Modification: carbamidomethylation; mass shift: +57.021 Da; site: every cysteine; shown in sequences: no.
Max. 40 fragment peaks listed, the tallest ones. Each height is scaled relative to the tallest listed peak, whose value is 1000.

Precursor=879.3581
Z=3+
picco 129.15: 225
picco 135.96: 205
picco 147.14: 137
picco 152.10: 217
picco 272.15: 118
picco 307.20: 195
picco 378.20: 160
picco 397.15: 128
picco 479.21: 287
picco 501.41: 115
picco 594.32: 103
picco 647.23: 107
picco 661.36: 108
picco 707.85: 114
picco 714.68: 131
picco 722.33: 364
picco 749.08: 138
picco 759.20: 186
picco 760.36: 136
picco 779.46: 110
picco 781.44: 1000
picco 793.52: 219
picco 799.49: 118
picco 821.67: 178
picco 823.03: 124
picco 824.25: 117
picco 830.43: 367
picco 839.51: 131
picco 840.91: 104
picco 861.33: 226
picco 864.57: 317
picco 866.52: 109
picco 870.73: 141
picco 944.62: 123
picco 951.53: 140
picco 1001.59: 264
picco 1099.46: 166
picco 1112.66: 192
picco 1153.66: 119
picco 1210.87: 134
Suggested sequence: KGGSYTQAASSDSAQGS(ph)DVS(ph)LTACK - 0.75 / KGGSYTQAASSDS(ph)AQGSDVS(ph)LTACK - 0.10
Localization is not certain.
From protein: HLA class I histocompatibility antigen, A alpha chain (HLA-A, P04439); Measured neutral mass: 2635.052 Da
Peaks accounted for for the first candidate:
- y1-H2O, 129.15
- imm Y, 135.96
- y1, 147.14
- y2, 307.20
- y3, 378.20
- b8^2, 397.15
- y4, 479.21
- b6, 594.32
- y6-H3PO4, 661.36
- b7, 722.33
- b16^2, 749.08
- y6, 759.20
- b8, 793.52
- b18-H3PO4^2, 840.91
- b9, 864.57
- b10, 951.53
- y10-H3PO4, 1099.46

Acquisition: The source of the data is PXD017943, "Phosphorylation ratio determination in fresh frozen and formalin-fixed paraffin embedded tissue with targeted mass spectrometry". The origin of the sample is Homo sapiens. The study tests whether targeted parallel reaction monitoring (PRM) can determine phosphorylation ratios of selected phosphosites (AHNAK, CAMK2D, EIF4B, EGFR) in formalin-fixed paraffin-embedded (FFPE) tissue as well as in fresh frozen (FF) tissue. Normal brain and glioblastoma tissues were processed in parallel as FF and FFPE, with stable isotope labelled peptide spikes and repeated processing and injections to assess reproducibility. Sample conditions: material: formalin-fixed paraffin-embedded brain tissue; clinical group: glioblastoma multiforme. Instrument used: Orbitrap Fusion Lumos. Fragment tolerance: 0.5 m/z.